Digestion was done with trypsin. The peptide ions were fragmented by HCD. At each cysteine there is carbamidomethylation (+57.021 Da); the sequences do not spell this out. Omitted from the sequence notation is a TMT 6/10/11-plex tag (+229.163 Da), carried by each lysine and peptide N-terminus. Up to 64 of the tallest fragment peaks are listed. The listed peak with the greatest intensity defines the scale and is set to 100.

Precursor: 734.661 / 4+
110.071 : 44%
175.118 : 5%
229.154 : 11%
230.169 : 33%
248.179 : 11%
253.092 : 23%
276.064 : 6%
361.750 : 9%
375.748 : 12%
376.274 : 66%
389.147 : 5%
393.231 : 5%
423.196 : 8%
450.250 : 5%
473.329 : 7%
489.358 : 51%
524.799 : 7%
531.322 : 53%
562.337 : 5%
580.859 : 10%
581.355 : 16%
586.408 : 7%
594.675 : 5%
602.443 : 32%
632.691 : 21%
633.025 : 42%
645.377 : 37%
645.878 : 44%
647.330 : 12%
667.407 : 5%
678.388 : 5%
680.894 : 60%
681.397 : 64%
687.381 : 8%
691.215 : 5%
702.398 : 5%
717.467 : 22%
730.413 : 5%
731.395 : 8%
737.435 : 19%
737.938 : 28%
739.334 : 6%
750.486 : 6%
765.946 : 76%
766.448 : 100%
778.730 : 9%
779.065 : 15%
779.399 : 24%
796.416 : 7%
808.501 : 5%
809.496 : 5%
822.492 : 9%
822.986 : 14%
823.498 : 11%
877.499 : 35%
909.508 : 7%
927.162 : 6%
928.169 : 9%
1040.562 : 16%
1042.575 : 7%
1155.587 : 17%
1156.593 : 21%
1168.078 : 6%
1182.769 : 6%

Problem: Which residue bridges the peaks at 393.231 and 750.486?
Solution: The step is 357.255; lysine (K) with a TMT 6/10/11-plex tag has residue mass 357.258 and matches it.

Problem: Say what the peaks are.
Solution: 376.27 = y1 +K, 489.36 = y2 +I, 602.44 = y3 +I, 717.47 = y4 +D, 877.50 = y5 +C, 1040.56 = y6 +Y, 1155.59 = y7 +D, 393.23 = b1 +Y, 750.49 = b2 +K, 375.75 = b2 2+, 531.32 = b5 2+ +PVD, 580.86 = b6 2+ +V, 645.38 = b7 2+ +E, 680.89 = b8 2+ +A, 737.44 = b9 2+ +L, 765.95 = b10 2+ +G, 822.49 = b11 2+ +L, 632.69 = b13 3+ +HD, 778.73 = b16 3+ +YCD, 253.09 = HD internal, 276.06 = CD internal, 389.15 = CDI internal, 423.20 = GLHD internal, 110.07 = immonium H, 230.17 = tag ion, 633.03 = b13 3+ isotope, 645.88 = b7 2+ isotope, 681.40 = b8 2+ isotope, 737.94 = b9 2+ isotope, 766.45 = b10 2+ isotope, 779.07 = b16 3+ isotope, 779.40 = b16 3+ 2nd isotope, 1156.59 = y7 isotope

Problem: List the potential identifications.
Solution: YKPVDVEALGLHDYCDIIK
Certainty: very strong, 99%